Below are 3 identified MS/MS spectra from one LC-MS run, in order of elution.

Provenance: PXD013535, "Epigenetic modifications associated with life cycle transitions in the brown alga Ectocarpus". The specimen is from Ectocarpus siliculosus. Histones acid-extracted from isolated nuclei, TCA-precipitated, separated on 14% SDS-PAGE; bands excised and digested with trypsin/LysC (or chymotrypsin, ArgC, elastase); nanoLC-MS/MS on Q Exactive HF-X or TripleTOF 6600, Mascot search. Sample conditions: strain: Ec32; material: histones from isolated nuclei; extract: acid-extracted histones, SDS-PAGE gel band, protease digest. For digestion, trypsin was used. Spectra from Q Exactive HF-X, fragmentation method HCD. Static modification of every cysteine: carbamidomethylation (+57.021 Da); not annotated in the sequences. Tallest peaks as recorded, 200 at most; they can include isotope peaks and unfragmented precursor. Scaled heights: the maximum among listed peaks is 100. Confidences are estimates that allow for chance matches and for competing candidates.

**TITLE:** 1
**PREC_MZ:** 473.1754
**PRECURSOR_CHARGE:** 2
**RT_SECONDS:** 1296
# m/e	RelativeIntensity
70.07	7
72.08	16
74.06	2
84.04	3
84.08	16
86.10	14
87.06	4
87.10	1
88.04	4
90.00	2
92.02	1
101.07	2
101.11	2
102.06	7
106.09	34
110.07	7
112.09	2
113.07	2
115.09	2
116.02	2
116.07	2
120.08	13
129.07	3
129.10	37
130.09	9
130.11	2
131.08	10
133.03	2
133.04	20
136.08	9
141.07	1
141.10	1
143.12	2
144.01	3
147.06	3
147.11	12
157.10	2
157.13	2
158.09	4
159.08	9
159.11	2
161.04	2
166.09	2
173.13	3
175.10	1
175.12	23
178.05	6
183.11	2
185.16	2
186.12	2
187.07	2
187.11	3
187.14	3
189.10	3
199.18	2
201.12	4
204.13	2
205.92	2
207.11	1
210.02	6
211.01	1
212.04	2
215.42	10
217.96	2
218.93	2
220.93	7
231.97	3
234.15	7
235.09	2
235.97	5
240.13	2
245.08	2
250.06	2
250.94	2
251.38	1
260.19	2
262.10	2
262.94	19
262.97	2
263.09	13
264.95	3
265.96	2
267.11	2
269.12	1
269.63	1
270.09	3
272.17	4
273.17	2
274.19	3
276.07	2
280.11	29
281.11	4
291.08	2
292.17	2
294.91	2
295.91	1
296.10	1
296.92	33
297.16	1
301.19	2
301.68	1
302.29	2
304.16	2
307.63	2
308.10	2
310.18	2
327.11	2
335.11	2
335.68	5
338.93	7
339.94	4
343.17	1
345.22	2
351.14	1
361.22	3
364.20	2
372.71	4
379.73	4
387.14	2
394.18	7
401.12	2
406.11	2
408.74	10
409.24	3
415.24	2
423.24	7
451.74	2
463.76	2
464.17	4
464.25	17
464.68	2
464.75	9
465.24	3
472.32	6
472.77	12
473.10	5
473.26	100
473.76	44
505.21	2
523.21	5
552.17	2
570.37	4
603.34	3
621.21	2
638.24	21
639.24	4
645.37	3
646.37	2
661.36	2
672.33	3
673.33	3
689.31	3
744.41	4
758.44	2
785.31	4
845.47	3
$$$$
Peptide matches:
  CFDECSK	99%
Calculated mass: 944.3368 Da; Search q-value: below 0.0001
Assigned peaks: y1-H2O = 129.10 | a2 = 280.11 | y5 = 638.24 | a1 = 133.04 | imm. K-NH3 = 84.08 | imm. F = 120.08 | y1 = 147.11 | y1-NH3 = 130.09 | y2 = 234.15 | y3 = 394.18 | imm. E = 102.06 | y4 = 523.21 | y5 13C = 639.24 | imm. D = 88.04 | y6 = 785.31 | a2 13C = 281.11 | p-H2O 2+ = 464.17 | imm. E-H2O = 84.04 | y4-H2O = 505.21 | y5-NH3 = 621.21 | b2 = 308.10 | y1-H2O 13C = 130.11 | p-H2O 2+ 13C = 464.68 | imm. K = 101.11 | b4 = 552.17

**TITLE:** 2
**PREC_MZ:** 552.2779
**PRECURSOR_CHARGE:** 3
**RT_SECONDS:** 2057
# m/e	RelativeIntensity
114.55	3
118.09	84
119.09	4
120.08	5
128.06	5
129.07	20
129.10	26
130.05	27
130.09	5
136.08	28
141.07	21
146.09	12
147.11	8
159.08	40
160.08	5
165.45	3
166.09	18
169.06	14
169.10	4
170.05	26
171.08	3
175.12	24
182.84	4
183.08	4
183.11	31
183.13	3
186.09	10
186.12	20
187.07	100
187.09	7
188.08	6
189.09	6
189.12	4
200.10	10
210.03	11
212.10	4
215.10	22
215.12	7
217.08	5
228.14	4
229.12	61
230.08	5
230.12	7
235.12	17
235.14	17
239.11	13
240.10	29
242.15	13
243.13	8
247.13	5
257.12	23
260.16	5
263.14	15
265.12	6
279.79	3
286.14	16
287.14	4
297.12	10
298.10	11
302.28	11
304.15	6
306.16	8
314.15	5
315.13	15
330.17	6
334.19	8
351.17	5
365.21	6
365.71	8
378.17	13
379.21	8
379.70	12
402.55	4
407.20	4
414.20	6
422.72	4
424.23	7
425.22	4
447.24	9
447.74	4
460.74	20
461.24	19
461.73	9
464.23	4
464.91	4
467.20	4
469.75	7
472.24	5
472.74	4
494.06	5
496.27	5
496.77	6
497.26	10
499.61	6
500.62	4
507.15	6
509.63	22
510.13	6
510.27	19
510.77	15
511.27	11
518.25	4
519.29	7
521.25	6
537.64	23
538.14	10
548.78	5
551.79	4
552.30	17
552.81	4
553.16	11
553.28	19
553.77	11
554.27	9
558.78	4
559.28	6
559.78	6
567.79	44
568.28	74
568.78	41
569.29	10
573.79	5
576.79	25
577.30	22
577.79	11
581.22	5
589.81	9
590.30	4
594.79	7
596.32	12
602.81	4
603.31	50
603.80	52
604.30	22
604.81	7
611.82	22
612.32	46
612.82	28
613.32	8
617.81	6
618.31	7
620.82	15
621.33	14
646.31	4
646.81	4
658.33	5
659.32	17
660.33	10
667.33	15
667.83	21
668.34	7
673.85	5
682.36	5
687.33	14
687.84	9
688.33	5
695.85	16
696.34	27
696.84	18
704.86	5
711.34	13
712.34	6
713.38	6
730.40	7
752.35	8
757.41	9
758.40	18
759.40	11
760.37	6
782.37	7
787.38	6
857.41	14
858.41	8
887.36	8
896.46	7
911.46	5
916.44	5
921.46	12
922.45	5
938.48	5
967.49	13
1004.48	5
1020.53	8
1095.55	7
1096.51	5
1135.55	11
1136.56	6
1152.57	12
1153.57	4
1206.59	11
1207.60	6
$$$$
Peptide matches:
  QQGKPHVYVDAQGEV	99%
Calculated mass: 1653.8111 Da; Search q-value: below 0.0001
Assigned peaks: internal DA = 187.07 | y1 = 118.09 | b10-NH3 2+ = 568.28 | y2-H2O = 229.12 | b11-NH3 2+ = 603.80 | b11-H2O 2+ = 603.31 | b11 2+ = 612.32 | b10-H2O 2+ = 567.79 | b10-NH3 2+ 13C = 568.78 | internal DA-CO = 159.08 | b2-NH3 = 240.10 | imm. Y = 136.08 | b11 2+ 13C = 612.82 | b13-NH3 2+ = 696.34 | b10 2+ = 576.79 | b2 = 257.12 | b11-NH3 2+ 13C = 604.30 | b10 2+ 13C = 577.30 | b12-NH3 2+ = 667.83 | internal GK = 186.12 | b8-H2O 2+ = 460.74 | b9-H2O 2+ = 510.27 | b7-NH3 = 758.40 | b13-NH3 2+ 13C = 696.84 | b6-NH3 = 659.32 | internal PH = 235.12 | y3-H2O = 286.14 | b13-H2O 2+ = 695.85 | internal VY = 263.14 | b12-H2O 2+ = 667.33 | b9-H2O 2+ 13C = 510.77 | internal DAQ = 315.13 | internal YVD = 378.17 | b2-H2O = 239.11 | b7-NH3 2+ = 379.70 | b10 = 1152.57 | b8-NH3 = 921.46 | b7-NH3 13C = 759.40 | b10 2+ 13C2 = 577.79 | b11-NH3 = 1206.59 | b9-H2O 2+ 13C2 = 511.27 | b10-NH3 = 1135.55 | b10-NH3 2+ 13C2 = 569.29 | internal AQ = 200.10 | internal QG = 186.09 | b3-NH3 = 297.12 | b6-NH3 13C = 660.33 | b7-H2O = 757.41 | b9-NH3 = 1020.53 | b7-H2O 2+ = 379.21 | b11 2+ 13C2 = 613.32 | internal PHV = 334.19 | b9 2+ = 519.29 | b11-NH3 2+ 13C2 = 604.81 | b8 2+ = 469.75 | y2-H2O 13C = 230.12 | b12-NH3 2+ 13C = 668.34 | b4-H2O = 424.23 | b14-H2O 2+ = 760.37 | b10-NH3 13C = 1136.56 | internal DA 13C = 188.08 | y4-H2O = 414.20 | y3 = 304.15 | b6-NH3 2+ = 330.17 | b11-NH3 13C = 1207.60 | b13 2+ = 704.86 | b8 = 938.48 | b6-H2O = 658.33 | b3 = 314.15 | internal DA-CO 13C = 160.08 | y2 = 247.13 | b10 13C = 1153.57 | b4-NH3 = 425.22 | y10 2+ = 558.78 | y1 13C = 119.09 | y3-H2O 13C = 287.14

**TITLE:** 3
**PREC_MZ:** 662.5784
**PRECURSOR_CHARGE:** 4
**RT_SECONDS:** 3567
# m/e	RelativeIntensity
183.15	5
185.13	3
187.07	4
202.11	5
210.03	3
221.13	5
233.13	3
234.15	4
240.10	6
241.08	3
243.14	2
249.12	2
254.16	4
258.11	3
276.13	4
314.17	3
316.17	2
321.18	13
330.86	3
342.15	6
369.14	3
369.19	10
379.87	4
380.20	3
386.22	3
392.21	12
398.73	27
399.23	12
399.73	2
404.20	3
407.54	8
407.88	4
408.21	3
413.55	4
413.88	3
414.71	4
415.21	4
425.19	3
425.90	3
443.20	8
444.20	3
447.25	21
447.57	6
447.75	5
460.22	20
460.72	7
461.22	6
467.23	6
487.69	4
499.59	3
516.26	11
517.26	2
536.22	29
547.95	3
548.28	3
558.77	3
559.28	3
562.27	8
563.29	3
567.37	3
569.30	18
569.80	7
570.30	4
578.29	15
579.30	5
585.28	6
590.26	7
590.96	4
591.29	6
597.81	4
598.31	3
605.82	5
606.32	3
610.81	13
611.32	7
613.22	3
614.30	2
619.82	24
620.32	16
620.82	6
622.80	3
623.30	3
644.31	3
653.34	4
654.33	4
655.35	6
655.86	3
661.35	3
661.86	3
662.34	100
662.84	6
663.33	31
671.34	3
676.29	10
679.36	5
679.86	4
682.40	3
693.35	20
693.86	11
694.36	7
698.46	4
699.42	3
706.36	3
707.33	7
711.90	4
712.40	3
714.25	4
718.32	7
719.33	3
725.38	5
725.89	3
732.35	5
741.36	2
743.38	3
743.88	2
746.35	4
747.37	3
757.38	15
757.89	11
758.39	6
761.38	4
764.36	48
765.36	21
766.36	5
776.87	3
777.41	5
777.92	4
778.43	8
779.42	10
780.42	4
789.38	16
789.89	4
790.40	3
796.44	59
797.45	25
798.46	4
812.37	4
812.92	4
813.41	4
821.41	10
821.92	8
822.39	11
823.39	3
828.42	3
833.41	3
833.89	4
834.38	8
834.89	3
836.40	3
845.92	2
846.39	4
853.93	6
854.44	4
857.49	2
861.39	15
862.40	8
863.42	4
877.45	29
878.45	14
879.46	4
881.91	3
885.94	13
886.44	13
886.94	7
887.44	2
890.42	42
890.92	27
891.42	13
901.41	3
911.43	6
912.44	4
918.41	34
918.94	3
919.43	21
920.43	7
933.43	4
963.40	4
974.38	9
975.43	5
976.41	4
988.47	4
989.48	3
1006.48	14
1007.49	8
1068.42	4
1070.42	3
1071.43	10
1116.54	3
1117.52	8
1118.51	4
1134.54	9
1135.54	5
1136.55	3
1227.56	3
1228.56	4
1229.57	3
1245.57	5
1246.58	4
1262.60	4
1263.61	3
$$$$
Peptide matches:
  LRRPGTDPPM(+15.99)TFQQELGEWASSK	99%
Calculated mass: 2646.2860 Da; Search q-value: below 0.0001
Assigned peaks: b7 = 796.44 | y7 = 764.36 | y8 = 877.45 | b7 2+ = 398.73 | b7 13C = 797.45 | b11 2+ = 619.82 | b8 2+ = 447.25 | y7 13C = 765.36 | b12 2+ = 693.35 | b10 2+ = 569.30 | b11 2+ 13C = 620.32 | y5 = 578.29 | b13 2+ = 757.38 | y9 = 1006.48 | y8 13C = 878.45 | b15 2+ = 885.94 | b11-H2O 2+ = 610.81 | b15 2+ 13C = 886.44 | y3 = 321.18 | y4 = 392.21 | b7 2+ 13C = 399.23 | b12 2+ 13C = 693.86 | b13 2+ 13C = 757.89 | b7-NH3 = 779.42 | b14 2+ = 821.41 | y10 = 1134.54 | y10-NH3 = 1117.52 | y9 13C = 1007.49 | internal PPM(+15.99)T = 443.20 | b7-H2O = 778.43 | b14 2+ 13C = 821.92 | internal PPM(+15.99)TF = 590.26 | b11-H2O 2+ 13C = 611.32 | y6 = 707.33 | b10 2+ 13C = 569.80 | b12 2+ 13C2 = 694.36 | b15 2+ 13C2 = 886.94 | internal PPM(+15.99) = 342.15 | b13 2+ 13C2 = 758.39 | internal QE-H2O = 240.10 | b11 2+ 13C2 = 620.82 | y7 13C2 = 766.36 | internal TF-CO = 221.13 | y17-NH3 2+ = 975.43 | y11-NH3 = 1245.57 | y5 13C = 579.30 | y10 13C = 1135.54 | b7-NH3 13C = 780.42 | b10 2+ 13C2 = 570.30 | b7 13C2 = 798.46 | internal GE = 187.07 | y2 = 234.15 | b10 3+ = 379.87 | y8 13C2 = 879.46 | internal RP = 254.16 | internal FQ = 276.13 | y11 = 1262.60 | b11 3+ = 413.55 | y9-H2O = 988.47 | y11-NH3 13C = 1246.58 | y7-H2O = 746.35 | b15 3+ = 590.96 | internal QE = 258.11 | y10-H2O 2+ = 558.77 | b14 3+ = 547.95 | b9 3+ = 330.86 | y10-H2O = 1116.54 | internal PPM(+15.99)T 13C = 444.20 | b11 3+ 13C = 413.88 | y11 13C = 1263.61 | b14 3+ 13C = 548.28 | y10-H2O 2+ 13C = 559.28 | y11-H2O 2+ = 622.80 | b10 3+ 13C = 380.20 | y10 13C2 = 1136.55 | y11-H2O 2+ 13C = 623.30 | internal TF = 249.12 | b15 2+ 13C3 = 887.44 | b7 2+ 13C2 = 399.73 | internal EL = 243.14